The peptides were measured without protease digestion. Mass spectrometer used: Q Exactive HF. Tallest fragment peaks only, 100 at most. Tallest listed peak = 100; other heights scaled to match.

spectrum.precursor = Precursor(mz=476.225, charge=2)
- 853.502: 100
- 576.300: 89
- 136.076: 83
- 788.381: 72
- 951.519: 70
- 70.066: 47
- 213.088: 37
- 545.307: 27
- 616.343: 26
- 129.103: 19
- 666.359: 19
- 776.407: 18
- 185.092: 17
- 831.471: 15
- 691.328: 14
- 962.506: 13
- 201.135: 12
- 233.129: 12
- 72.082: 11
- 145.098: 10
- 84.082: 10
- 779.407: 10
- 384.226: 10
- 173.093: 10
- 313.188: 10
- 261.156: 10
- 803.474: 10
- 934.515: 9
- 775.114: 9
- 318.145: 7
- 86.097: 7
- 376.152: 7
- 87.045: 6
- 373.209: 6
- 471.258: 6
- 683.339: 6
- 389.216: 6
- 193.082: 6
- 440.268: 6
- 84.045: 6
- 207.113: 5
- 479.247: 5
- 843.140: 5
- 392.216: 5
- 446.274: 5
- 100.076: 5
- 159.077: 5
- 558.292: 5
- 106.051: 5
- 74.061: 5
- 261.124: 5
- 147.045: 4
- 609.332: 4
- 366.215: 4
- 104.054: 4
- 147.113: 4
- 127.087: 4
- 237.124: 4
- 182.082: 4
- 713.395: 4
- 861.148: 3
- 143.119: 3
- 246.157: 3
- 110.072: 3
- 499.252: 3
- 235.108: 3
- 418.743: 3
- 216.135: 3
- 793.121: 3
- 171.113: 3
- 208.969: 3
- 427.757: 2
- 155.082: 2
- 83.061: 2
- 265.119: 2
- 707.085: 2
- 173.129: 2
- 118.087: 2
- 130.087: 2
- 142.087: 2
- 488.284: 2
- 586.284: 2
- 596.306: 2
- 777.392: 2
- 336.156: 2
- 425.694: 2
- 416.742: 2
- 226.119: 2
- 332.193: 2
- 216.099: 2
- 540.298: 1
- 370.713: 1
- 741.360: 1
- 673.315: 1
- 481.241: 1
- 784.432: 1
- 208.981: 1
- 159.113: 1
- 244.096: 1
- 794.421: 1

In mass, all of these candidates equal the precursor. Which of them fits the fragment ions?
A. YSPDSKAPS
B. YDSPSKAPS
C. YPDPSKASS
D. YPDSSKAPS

Select C (YPDPSKASS). Ion matches (b and y): 2 for A, 2 for B, 9 for C and 6 for D.

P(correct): 99%
Assignments:
106.05 → y1
193.08 → y2
392.22 → y4
479.25 → y5
576.30 → y6
691.33 → y7
788.38 → y8
261.12 → b2
376.15 → b3
558.29 → y6-H2O
673.32 → y7-H2O
336.16 → b6-NH3++
741.36 → b7-H2O
233.13 → a2
313.19 → internal PSK
384.23 → internal PSKA
471.26 → internal PSKAS
596.31 → internal PDPSKA
70.07 → imm(P)
84.08 → imm(K-NH3)
136.08 → imm(Y)
Likely co-fragmented peptide: ATYAGVGANK (2+, m/z 476.25): y1 147.11, b2 173.09, y2 261.16, y3 332.19, y4 389.22, y5 488.28, y6 545.31, y7 616.34, y8 779.41